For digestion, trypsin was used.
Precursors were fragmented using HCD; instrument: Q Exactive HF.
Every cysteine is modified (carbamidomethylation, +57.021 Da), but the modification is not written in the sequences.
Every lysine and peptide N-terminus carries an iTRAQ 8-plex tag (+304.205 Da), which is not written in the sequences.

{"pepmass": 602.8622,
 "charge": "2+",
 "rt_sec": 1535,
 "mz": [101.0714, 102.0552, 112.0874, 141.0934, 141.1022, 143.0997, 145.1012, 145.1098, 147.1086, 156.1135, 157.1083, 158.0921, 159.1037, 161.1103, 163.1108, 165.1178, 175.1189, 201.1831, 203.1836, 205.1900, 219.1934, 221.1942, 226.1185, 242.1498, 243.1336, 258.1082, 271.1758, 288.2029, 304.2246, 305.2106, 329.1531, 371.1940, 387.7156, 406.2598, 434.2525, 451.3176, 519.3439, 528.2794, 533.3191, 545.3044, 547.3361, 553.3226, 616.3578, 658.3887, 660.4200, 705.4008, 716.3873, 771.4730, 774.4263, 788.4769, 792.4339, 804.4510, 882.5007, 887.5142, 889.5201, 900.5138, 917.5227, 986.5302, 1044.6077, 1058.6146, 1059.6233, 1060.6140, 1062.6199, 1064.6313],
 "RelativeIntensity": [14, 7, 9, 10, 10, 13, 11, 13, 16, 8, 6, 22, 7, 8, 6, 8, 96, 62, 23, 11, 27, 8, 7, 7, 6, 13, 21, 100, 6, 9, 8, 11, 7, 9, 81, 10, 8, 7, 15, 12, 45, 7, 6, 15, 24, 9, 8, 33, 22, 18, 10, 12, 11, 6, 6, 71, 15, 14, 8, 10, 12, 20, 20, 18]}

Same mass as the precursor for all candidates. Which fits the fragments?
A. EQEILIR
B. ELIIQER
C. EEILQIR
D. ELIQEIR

D, ELIQEIR. How many b and y ions does each candidate match? 6 for A, 7 for B, 5 for C and 10 for D.

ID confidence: near certain, 99%
Labelled peaks:
175.1189 → y1 +R
288.2029 → y2 +I
545.3044 → y4 +QE
658.3887 → y5 +I
771.4730 → y6 +L
434.2525 → b1 +E
547.3361 → b2 +L
660.4200 → b3 +I
788.4769 → b4 +Q
917.5227 → b5 +E
157.1083 → y1-18
158.0921 → y1-17
271.1758 → y2-17
528.2794 → y4-17
406.2598 → a1
519.3439 → a2
242.1498 → internal IQ
243.1336 → internal EI
258.1082 → internal QE
371.1940 → internal IQE
101.0714 → imm(Q)
102.0552 → imm(E)
112.0874 → imm(R-17)
305.2106 → whole tag